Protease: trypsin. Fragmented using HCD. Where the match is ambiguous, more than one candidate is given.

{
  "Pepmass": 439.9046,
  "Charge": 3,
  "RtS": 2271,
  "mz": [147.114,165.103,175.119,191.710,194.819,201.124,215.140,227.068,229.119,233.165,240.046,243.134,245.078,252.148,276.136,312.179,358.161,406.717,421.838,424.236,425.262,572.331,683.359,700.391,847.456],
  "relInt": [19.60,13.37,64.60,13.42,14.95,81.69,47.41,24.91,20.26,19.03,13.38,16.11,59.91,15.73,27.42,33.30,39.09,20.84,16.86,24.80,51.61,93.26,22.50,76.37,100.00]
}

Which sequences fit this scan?
IEDIFQFLHR, probability 99%

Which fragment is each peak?
| m/z | ion |
|---|---|
| 847.456 | y6 |
| 572.331 | y4 |
| 201.124 | int. DI-CO |
| 700.391 | y5 |
| 175.119 | y1 |
| 245.078 | int. ED |
| 425.262 | y3 |
| 215.140 | a2 |
| 358.161 | b3 |
| 312.179 | y2 |
| 276.136 | int. FQ |
| 227.068 | int. ED-H2O |
| 424.236 | y6 2+ |
| 683.359 | y5-NH3 |
| 229.119 | int. DI |
| 243.134 | b2 |

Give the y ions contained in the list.
y1, y2, y3, y4, y5 and y6.

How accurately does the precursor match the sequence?
Calculated m/z 439.9032 implies an error of +3.2 ppm.

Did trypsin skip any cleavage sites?
Count: 0.

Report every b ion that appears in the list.
b2 and b3.